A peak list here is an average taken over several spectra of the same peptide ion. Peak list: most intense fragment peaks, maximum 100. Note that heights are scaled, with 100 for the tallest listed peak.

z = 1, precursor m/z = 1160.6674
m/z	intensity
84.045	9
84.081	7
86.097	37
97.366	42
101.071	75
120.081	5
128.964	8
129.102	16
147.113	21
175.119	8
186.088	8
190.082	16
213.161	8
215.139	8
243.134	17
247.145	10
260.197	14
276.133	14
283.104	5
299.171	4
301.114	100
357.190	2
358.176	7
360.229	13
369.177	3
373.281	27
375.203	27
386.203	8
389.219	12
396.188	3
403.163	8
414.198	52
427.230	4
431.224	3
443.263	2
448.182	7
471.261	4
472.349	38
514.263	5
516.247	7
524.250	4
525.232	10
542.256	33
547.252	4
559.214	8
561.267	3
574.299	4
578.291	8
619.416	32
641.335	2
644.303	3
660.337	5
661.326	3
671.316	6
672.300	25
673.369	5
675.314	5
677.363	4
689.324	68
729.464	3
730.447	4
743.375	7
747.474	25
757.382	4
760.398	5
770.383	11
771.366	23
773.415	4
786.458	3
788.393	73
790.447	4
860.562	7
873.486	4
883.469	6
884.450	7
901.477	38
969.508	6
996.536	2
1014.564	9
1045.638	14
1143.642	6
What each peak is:
y1 +K	147.113
y2 +L	260.197
y3 +L	373.281
y4 +V	472.349
y5 +F	619.416
y6 +Q	747.474
y7 +I	860.562
y9 +GQ	1045.638
b3 +DGQ	301.114
b4 +I	414.198
b5 +Q	542.256
b6 +F	689.324
b7 +V	788.393
b8 +L	901.477
b9 +L	1014.564
y1-H2O	129.102
y6-NH3	730.447
b5-H2O	524.250
b5-NH3	525.232
b6-H2O	671.316
b6-NH3	672.300
b7-H2O	770.383
b7-NH3	771.366
b8-H2O	883.469
b8-NH3	884.450
a4	386.203
a5	514.263
a6	661.326
a7	760.398
a8	873.486
p-NH3	1143.642
internal GQ	186.088
internal VL	213.161
internal FV	247.145
internal QF	276.133
internal GQI	299.171
internal FVL	360.229
internal QFV	375.203
internal IQF	389.219
internal GQIQ	427.230
Q-NH3 immonium	84.045
K-NH3 immonium	84.081
L/I immonium	86.097
Q immonium	101.071
F immonium	120.081
Hits: {"DGQIQFVLLK": 0.99}
Chemical formula: C54H89N13O15; Matched intensity: 80%; Cleavages seen: 8 of 9; Protein: D-galactose/methyl-galactoside binding periplasmic protein MglB (mglB, P0AEE5); Species: Escherichia coli; Stretches of unproven order: G2-Q3

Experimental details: The sample derives from Escherichia coli. MS/MS fragmentation: HCD.